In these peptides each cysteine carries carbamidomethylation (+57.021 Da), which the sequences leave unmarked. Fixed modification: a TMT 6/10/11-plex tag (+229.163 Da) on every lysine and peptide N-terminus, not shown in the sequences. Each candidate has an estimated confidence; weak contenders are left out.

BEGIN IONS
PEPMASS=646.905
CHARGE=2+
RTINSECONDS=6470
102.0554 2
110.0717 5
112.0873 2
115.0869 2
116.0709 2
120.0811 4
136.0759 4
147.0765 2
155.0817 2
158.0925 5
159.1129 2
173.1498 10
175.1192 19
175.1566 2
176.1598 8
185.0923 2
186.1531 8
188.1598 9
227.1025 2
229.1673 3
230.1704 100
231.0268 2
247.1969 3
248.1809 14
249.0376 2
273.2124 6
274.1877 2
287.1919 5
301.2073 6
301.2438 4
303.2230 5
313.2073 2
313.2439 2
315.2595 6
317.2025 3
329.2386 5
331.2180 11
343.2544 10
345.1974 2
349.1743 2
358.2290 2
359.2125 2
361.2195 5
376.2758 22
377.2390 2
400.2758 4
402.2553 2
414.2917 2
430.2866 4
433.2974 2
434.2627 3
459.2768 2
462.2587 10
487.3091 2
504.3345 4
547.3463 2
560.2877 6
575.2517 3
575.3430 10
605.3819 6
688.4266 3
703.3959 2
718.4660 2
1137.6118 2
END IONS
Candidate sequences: {"TMLLTQK": "very strong"}
Mods: only the fixed ones
Theoretical neutral mass: 1291.7939 Da
Share of listed intensity explained: 46%
Bond coverage: 6 of 6
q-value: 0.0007
Stretches of unproven order: none
Peak labels: 230.1704 -> whole tag | 303.2230 -> a1+ | 331.2180 -> b1+ | 376.2758 -> y1+ | 434.2627 -> a2+ | 462.2587 -> b2+ | 487.3091 -> y2-NH3+ | 504.3345 -> y2+ | 547.3463 -> a3+ | 575.3430 -> b3+ | 605.3819 -> y3+ | 688.4266 -> b4+ | 718.4660 -> y4+

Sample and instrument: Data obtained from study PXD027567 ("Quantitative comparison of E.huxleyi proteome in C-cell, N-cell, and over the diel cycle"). The analysed material came from Emiliania huxleyi. Quantitative TMT proteomics of whole-cell Emiliania huxleyi proteome over a 24 hour light/dark cycle, and comparing calcifying C-cells with non-calcifying N-cells. The design samples time points across the diel cycle. The digest was prepared with trypsin. MS/MS on Q Exactive HF, fragmentation by HCD.